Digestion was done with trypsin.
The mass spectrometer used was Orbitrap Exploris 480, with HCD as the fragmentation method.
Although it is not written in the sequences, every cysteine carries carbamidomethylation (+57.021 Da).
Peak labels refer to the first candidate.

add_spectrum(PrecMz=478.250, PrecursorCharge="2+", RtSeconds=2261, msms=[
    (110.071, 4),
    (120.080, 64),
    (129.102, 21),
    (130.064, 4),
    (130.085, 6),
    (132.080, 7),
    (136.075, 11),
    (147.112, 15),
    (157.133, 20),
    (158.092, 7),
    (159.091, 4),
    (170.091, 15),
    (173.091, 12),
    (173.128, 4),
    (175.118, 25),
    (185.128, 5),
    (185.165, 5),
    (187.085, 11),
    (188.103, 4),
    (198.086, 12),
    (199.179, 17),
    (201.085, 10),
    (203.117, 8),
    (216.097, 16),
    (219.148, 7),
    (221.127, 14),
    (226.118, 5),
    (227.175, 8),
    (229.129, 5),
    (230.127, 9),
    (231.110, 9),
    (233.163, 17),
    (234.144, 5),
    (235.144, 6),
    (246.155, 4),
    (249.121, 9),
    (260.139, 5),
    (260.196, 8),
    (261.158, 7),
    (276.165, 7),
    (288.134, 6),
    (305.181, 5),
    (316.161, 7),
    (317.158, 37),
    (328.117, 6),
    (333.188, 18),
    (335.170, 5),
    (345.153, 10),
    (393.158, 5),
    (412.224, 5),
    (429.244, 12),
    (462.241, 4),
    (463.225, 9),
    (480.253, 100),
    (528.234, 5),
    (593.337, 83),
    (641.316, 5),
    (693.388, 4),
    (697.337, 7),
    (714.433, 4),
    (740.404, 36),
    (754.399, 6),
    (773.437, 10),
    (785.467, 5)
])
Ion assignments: 120.08 = imm(F), 158.09 = y1-17, 175.12 = y1, 188.10 = a3, 198.09 = b3-18, 216.10 = b3, 221.13 = internal TF-28, 229.13 = y2-17, 231.11 = internal TF-18, 233.16 = internal FI-28, 246.16 = y2, 249.12 = internal TF, 261.16 = internal FI, 316.16 = y3-17, 333.19 = y3, 345.15 = b4-18, 412.22 = y7-18^2, 462.24 = y4-18, 463.23 = y4-17, 480.25 = y4, 593.34 = y5, 740.40 = y6
Peptide matches: {"GGTFIFSAR": "near certain"}
Elemental formula: C44H66N12O12; Theoretical neutral mass: 954.4923 Da; Explained intensity: 56%; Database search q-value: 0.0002; Neutral mass: 954.485 Da; Order taken from the database: G1-T3